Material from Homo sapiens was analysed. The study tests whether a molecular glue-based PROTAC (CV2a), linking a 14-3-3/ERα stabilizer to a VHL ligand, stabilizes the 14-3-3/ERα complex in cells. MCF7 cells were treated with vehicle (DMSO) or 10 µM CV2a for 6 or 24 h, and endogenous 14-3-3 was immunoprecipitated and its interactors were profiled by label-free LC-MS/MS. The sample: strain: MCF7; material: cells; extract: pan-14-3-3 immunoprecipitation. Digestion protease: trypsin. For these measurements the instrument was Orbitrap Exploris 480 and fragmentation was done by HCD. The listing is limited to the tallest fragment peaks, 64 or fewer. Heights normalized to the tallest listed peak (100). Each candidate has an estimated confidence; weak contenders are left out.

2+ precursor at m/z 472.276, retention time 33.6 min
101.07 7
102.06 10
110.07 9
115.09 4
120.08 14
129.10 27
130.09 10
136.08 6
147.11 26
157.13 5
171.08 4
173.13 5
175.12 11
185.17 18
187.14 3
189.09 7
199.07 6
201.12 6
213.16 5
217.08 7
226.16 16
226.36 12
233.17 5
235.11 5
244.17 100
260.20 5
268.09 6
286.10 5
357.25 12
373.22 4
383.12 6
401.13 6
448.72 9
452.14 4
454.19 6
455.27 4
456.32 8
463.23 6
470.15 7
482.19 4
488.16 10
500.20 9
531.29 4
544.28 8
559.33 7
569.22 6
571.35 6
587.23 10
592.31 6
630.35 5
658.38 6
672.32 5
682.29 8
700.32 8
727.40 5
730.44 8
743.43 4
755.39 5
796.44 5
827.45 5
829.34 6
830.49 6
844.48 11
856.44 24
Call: VNDEIIIK 0.90
Mods: none
Formula: C42H74N10O14
Theoretical neutral mass: 942.5386 Da
Matched intensity: 17%
Bonds covered: 4 of 7
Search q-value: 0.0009
From protein: Plastin-1 (PLS1, Q14651)
Organism: Homo sapiens
Neutral mass: 942.537 Da
Order not fixed by the main ion series: D3-I6
Fragment ions:
147.11: y1
260.20: y2
730.44: y6
844.48: y7
129.10: y1-H2O
130.09: y1-NH3
827.45: y7-NH3
102.06: imm(E)